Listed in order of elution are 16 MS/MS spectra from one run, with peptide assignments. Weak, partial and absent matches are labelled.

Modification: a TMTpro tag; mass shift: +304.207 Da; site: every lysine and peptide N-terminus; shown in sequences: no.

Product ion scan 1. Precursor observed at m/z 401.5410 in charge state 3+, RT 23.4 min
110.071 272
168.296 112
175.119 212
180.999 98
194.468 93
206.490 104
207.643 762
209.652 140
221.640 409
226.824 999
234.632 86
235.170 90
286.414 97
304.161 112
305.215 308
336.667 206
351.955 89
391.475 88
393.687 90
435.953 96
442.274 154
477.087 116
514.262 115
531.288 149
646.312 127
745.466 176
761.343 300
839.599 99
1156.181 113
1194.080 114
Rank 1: no reliable match

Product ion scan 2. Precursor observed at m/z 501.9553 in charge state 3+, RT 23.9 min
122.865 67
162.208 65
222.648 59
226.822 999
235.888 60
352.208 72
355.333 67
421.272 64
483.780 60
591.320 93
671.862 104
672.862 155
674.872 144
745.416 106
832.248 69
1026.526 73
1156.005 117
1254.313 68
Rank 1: no confident match

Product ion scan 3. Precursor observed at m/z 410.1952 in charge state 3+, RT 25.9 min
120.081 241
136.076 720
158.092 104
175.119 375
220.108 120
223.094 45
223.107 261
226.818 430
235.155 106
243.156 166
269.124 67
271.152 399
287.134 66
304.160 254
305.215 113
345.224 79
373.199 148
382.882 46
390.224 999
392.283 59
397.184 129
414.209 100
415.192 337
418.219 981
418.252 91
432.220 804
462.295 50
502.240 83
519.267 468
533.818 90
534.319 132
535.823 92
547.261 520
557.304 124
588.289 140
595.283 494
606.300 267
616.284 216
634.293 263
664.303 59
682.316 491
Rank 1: unassigned

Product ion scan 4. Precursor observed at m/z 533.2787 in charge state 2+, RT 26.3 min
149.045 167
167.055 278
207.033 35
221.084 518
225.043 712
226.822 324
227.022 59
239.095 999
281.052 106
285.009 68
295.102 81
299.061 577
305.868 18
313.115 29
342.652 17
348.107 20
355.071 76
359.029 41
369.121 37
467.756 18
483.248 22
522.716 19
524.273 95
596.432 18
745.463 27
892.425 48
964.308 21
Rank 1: none found

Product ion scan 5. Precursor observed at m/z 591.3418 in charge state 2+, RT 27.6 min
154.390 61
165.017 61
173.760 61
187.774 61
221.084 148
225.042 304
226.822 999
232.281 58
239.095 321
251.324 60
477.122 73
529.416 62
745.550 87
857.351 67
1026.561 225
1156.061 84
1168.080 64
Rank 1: unknown

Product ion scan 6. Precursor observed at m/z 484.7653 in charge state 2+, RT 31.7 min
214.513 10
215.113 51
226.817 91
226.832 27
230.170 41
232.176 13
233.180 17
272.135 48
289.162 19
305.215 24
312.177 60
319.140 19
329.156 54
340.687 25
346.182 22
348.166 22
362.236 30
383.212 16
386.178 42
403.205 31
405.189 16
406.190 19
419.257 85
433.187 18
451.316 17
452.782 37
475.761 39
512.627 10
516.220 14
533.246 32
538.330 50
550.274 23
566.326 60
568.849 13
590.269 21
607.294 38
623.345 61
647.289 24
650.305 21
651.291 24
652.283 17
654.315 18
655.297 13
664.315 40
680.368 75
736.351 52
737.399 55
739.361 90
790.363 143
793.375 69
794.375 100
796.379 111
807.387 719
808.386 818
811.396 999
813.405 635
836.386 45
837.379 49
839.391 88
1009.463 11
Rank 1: GGFGGGGR [95%]
Calculated monoisotopic mass: 967.5160 Da; Backbone bonds with an ion: 5 of 7; Taxon: Bdellovibrio bacteriovorus
Annotation:
y3: 289.162
y4: 346.182
y5: 403.205
y6: 550.274
y7: 607.294
b1: 362.236
b2: 419.257
b3: 566.326
b4: 623.345
b5: 680.368
y2-NH3: 215.113
y3-NH3: 272.135
y4-NH3: 329.156
y5-NH3: 386.178
y6-NH3: 533.246
y7-NH3: 590.269
a3: 538.330
p-H2O++: 475.761
tag ion: 305.215

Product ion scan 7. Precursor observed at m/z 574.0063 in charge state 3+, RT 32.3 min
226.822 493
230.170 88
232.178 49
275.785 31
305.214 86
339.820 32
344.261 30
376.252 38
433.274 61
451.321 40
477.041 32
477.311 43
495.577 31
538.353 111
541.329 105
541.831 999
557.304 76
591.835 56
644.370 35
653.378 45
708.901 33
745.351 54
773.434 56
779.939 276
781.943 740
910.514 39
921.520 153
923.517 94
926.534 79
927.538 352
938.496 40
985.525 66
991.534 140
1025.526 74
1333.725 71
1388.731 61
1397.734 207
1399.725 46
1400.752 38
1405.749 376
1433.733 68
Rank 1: QSKDDSK [65%]; else something unlisted [35%]
Annotation:
y1: 451.321
y2: 538.353
y3: 653.378
y6++: 644.370
b1: 433.274
b5++: 591.835
tag ion: 305.214

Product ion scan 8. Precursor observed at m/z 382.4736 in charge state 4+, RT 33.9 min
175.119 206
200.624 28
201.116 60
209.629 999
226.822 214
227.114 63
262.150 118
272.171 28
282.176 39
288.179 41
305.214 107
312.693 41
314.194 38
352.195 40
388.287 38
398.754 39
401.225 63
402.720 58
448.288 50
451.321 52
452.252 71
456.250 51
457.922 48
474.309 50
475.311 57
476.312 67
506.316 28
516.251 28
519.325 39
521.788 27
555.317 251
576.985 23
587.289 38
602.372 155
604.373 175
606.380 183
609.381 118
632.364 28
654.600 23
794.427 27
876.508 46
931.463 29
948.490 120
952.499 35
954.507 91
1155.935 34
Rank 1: YRVTVADSRR [90%]
Calculated monoisotopic mass: 1525.8650 Da; Backbone bonds with an ion: 5 of 9; Taxon: Bdellovibrio bacteriovorus
Annotation:
y1: 175.119
y3++: 209.629
y6++: 352.195
y7++: 402.720
y8++: 452.252
b2++: 312.693
b7++: 555.317
y2-NH3: 314.194
y3-NH3: 401.225
y3-H2O++: 200.624
y3-NH3++: 201.116
y4-NH3: 516.251
y5-NH3: 587.289
y9-NH3++: 521.788
tag ion: 305.214

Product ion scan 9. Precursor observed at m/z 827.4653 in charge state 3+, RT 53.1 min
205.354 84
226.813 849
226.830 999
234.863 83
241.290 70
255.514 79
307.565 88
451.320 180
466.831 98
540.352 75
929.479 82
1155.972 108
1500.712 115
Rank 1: no reliable match

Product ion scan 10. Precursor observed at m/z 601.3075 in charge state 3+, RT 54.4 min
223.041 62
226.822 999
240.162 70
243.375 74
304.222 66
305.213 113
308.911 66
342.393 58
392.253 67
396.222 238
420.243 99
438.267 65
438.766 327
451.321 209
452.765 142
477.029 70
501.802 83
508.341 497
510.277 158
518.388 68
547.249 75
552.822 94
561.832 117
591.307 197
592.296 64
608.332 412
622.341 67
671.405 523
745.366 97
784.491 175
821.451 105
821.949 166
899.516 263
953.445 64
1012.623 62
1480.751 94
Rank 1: no confident match

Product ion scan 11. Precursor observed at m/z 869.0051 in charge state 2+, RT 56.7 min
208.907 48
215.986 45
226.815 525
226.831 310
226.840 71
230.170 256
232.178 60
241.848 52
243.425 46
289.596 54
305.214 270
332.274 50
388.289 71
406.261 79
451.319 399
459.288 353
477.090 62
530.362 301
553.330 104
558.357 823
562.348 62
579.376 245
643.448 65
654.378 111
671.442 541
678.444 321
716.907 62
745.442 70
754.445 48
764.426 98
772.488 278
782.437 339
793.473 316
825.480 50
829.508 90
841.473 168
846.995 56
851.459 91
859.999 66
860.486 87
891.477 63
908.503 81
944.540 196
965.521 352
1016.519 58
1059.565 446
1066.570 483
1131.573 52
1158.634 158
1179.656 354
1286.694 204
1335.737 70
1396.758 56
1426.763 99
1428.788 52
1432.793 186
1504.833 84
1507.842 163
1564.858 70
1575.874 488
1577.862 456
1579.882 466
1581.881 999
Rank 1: unidentified

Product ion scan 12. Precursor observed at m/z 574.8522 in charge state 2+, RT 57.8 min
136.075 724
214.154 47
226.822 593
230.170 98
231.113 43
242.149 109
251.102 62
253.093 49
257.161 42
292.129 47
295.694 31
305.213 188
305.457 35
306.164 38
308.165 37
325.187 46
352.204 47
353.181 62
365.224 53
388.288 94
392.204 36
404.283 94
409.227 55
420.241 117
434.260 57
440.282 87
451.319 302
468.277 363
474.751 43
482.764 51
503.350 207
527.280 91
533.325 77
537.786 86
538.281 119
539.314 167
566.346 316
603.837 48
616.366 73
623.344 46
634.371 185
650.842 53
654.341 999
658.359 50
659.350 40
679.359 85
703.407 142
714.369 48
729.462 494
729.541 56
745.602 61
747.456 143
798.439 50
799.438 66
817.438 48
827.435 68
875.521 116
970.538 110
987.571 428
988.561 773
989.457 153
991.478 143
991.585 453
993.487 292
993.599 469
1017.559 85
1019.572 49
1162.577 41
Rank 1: DLTLQVR [65%]; else something unlisted [35%]
Annotation:
y6: 729.462
b1: 420.241
b2: 533.325
b3: 634.371
b4: 747.456
b5: 875.521
y2-NH3: 257.161
tag ion: 305.213

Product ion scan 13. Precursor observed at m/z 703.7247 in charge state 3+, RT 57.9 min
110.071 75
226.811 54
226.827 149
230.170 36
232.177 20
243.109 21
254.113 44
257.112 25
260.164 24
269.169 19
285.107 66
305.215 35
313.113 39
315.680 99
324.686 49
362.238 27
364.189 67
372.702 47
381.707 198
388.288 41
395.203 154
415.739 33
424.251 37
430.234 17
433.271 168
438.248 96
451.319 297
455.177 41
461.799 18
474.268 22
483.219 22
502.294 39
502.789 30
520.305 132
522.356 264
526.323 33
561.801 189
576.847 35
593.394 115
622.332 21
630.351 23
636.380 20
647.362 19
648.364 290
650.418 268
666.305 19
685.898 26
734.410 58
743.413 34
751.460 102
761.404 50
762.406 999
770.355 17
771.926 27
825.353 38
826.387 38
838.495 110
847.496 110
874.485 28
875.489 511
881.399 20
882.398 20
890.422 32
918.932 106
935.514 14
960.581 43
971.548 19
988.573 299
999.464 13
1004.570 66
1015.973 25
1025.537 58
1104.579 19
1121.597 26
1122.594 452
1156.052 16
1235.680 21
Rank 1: unassigned

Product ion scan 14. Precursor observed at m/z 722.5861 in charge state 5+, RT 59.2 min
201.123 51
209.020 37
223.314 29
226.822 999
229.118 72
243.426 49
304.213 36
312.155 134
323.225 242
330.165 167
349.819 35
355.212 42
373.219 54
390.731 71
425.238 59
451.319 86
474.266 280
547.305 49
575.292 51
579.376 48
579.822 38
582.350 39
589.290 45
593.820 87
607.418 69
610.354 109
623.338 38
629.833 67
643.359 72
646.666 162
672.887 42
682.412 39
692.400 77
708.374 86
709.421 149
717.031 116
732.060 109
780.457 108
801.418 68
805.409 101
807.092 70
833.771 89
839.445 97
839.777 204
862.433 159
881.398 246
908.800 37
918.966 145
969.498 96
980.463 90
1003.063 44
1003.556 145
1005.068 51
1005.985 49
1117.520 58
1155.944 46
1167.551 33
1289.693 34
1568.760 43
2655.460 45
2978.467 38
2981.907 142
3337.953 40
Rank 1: no reliable match

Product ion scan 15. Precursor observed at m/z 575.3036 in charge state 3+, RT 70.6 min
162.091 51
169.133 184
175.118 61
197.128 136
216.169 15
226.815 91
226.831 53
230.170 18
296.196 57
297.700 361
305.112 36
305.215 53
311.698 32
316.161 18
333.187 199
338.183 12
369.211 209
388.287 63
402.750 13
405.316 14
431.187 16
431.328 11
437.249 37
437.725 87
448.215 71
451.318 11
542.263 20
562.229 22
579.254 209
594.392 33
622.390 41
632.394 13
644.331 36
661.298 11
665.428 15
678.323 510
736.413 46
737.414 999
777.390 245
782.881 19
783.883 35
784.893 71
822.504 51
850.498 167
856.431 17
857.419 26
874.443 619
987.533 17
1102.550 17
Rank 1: unassigned

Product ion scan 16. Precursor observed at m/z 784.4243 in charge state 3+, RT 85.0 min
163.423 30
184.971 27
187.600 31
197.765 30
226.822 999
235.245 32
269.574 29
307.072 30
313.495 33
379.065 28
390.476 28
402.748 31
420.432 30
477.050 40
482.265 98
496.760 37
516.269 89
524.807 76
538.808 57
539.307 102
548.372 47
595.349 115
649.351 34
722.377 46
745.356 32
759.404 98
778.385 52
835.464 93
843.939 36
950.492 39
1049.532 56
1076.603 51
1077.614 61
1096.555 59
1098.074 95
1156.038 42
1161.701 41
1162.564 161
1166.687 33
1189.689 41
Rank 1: RLEEMLLPDDLAYAEIR [90%]
Calculated monoisotopic mass: 2350.2527 Da; Backbone bonds with an ion: 6 of 16; Taxon: Bdellovibrio bacteriovorus
Annotation:
y6: 722.377
y7: 835.464
y8: 950.492
y10: 1162.564
b5++: 482.265
b6: 1076.603
b6++: 538.808
b7: 1189.689
b7++: 595.349
a7: 1161.701
b6 iso1: 1077.614

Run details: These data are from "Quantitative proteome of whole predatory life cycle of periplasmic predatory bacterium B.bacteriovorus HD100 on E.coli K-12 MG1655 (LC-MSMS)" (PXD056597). The biological material was derived from Bdellovibrio bacteriovorus HD100. The study measures the proteome of the predatory bacterium Bdellovibrio bacteriovorus HD100 across its whole predatory life cycle on Escherichia coli K-12 MG1655 prey, sampling from 15 min to 7 h after mixing, plus attack-phase predator and prey-only controls. Each biological replicate (five in total) was TMTpro 18-plex labelled with a pooled reference, then fractionated at high pH before LC-MS/MS. Conditions of this sample: strain: HD100 and K-12 MG1655; material: cell pellet; genotype: wild type; medium: Ca/HEPES buffer. The protease used was trypsin. What were the spectra measured on? Orbitrap Fusion Lumos.